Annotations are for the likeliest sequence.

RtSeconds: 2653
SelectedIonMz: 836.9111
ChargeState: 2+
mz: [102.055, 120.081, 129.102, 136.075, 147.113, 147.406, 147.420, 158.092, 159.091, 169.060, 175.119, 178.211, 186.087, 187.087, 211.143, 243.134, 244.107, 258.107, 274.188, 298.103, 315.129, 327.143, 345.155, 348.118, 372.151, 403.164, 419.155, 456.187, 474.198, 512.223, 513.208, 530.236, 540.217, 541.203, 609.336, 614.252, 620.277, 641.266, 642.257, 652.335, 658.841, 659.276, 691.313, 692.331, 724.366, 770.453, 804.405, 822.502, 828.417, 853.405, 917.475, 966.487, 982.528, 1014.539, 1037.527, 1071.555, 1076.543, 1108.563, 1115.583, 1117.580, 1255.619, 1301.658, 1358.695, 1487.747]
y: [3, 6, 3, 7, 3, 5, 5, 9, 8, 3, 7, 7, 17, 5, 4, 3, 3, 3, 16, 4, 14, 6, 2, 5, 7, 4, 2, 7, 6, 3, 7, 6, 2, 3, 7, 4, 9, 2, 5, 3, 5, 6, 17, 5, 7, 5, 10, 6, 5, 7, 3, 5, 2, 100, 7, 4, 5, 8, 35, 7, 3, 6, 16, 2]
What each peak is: 175.119 = y1; 274.188 = y2; 620.277 = y5; 691.313 = y6; 804.405 = y7; 917.475 = y8; 1014.539 = y9; 1115.583 = y10; 1301.658 = y11; 1358.695 = y12; 1487.747 = y13; 186.087 = b2; 315.129 = b3; 372.151 = b4; 659.276 = b6; 169.060 = b2-NH3; 298.103 = b3-NH3; 540.217 = b5-H2O; 541.203 = b5-NH3; 641.266 = b6-H2O; 642.257 = b6-NH3; 158.092 = a2; 211.143 = internal-PL; 244.107 = internal-GW; 258.107 = internal-AEG; 327.143 = internal-GWT-H2O; 345.155 = internal-GWT; 474.198 = internal-EGWT; 102.055 = E immonium; 159.091 = W immonium; 187.087 = b2 iso1
ID: NAEGWTPLLAAC[Carbamidomethyl]DVR
Estimated confidence: 0.99
Modified residues: carbamidomethylation on C12; Molecular formula: C72H113N21O23S; Theoretical neutral mass: 1671.8039 Da; Precursor error: +2.2 ppm; Bonds covered: 11 of 14; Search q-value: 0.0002; Observed mass: 1671.808 Da

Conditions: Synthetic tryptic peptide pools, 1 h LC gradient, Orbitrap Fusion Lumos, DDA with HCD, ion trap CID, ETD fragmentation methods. Sample conditions: run type: standard; material: synthetic tryptic peptide pool. Fragmentation: HCD. These are synthetic peptides, not a digest.